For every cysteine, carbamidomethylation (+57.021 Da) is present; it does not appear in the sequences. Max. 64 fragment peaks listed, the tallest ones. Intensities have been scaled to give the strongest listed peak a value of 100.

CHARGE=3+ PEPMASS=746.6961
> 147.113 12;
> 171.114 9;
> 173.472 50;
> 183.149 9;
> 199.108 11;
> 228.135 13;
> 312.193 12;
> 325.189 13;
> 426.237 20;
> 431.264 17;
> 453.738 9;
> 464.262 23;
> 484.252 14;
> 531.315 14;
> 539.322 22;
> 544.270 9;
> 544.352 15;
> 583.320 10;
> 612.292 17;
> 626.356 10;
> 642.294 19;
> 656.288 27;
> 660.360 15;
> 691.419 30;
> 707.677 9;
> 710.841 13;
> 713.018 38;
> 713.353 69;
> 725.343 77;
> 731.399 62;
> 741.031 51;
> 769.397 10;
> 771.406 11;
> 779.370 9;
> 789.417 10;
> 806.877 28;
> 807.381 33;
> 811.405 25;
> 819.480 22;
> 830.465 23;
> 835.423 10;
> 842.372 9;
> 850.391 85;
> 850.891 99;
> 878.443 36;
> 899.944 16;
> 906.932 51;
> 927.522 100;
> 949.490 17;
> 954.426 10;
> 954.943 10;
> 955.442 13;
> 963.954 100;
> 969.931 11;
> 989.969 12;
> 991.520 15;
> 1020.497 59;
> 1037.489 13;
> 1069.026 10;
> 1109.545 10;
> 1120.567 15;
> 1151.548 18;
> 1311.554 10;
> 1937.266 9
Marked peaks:
147.113	y1
531.315	y5
660.360	y6
731.399	y7
830.465	y8
927.522	y9
464.262	y9²⁺
725.343	y13²⁺
806.877	y14²⁺
850.391	y15²⁺
906.932	y16²⁺
963.954	y17²⁺
1020.497	y18²⁺
1069.026	y19²⁺
713.018	y19³⁺
199.108	b2
312.193	b3
426.237	b4
539.322	b5
626.356	b6
789.417	b7
1037.489	b9
1151.548	b10
1311.554	b11
954.943	y17-H2O²⁺
955.442	y17-NH3²⁺
771.406	b7-H2O
171.114	a2
741.031	prec-NH3³⁺
228.135	internal-LN
325.189	internal-PLN
713.353	y19³⁺ M+1
807.381	y14²⁺ M+1
850.891	y15²⁺ M+1
Matches:
* TPLNLSYPENCPVAEAEALK with a sodium ion in place of a proton (+21.982 Da) (unlocalised), probability 90%
Measured neutral mass: 2237.066 Da

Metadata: The sample was prepared from Schizosaccharomyces japonicus. The peptides result from digestion with trypsin. Instrument: Orbitrap Fusion (fragmentation by HCD).